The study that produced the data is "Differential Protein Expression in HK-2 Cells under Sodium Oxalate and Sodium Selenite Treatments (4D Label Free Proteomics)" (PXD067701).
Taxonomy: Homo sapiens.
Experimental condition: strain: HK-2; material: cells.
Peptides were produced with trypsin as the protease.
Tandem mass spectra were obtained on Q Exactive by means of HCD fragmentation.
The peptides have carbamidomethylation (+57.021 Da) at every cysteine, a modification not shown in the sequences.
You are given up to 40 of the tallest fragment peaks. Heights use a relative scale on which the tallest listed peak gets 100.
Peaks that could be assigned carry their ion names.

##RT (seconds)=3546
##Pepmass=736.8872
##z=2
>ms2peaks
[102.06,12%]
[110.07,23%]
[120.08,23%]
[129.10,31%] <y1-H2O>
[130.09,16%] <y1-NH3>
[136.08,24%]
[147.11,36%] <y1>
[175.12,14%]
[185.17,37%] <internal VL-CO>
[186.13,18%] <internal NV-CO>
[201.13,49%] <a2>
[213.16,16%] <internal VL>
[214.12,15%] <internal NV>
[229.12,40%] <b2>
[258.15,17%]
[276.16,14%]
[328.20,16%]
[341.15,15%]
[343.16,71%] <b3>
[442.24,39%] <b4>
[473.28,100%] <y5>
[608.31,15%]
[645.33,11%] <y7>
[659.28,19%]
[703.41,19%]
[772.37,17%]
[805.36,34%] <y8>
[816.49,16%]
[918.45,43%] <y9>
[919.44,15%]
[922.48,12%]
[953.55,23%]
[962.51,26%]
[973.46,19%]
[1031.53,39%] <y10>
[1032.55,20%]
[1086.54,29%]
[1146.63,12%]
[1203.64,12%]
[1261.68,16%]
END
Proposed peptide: DINVLLCGDPGTAK
Confidence: confident
Monoisotopic mass: 1471.7341 Da
Precursor error: +17.5 ppm
Bond coverage: 8 of 13
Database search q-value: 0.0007
Source protein: DNA replication licensing factor MCM2 (MCM2, P49736)
Position in protein: 516-529
Cleavage: one end was not made by the enzyme